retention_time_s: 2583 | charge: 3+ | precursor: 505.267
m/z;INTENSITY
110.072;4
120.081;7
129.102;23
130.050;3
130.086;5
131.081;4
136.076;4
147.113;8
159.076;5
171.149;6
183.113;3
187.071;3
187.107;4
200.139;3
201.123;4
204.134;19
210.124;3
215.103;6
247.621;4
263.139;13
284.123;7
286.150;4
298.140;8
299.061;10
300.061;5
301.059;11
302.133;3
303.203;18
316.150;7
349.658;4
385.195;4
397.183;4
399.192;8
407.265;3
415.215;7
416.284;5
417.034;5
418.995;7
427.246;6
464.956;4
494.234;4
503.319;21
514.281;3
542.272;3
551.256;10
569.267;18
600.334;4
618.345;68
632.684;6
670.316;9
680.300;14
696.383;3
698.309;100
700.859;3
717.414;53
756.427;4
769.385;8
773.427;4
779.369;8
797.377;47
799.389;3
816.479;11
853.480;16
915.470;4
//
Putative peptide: EREPGEVVDSLVGK (confidence 99%)
Modifications: none; Molecular formula: C64H108N18O24; Calculated monoisotopic mass: 1512.7784 Da; From protein: Spindlin-1 (SPIN1, Q9Y657); Protein positions: 203-216; Residues the ladder does not order: E1-R2, E3-G5
Annotation: 698.309 = b6, 618.345 = y6, 717.414 = y7, 797.377 = b7, 129.102 = y1-H2O, 503.319 = y5, 204.134 = y2, 303.203 = y3, 569.267 = b5, 680.300 = b6-H2O, 816.479 = y8, 551.256 = b5-H2O, 670.316 = a6, 147.113 = y1, 769.385 = a7, 779.369 = b7-H2O, 298.140 = internal-DSL-H2O, 399.192 = b7 2+, 284.123 = internal-EPG, 316.150 = internal-DSL, 415.215 = internal-VDSL, 215.103 = internal-VD, 416.284 = y4, 130.086 = y1-NH3, 159.076 = internal-GE-CO, 286.150 = b2, 201.123 = internal-SL, 397.183 = b3-H2O, 349.658 = b6 2+, 187.107 = y2-NH3, 600.334 = y6-H2O, 494.234 = b4-H2O, 247.621 = b4-H2O 2+, 183.113 = internal-SL-H2O, 187.071 = internal-GE, 302.133 = internal-VDS

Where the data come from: Sampled organism(s): Homo sapiens. Fragment ions were generated by HCD.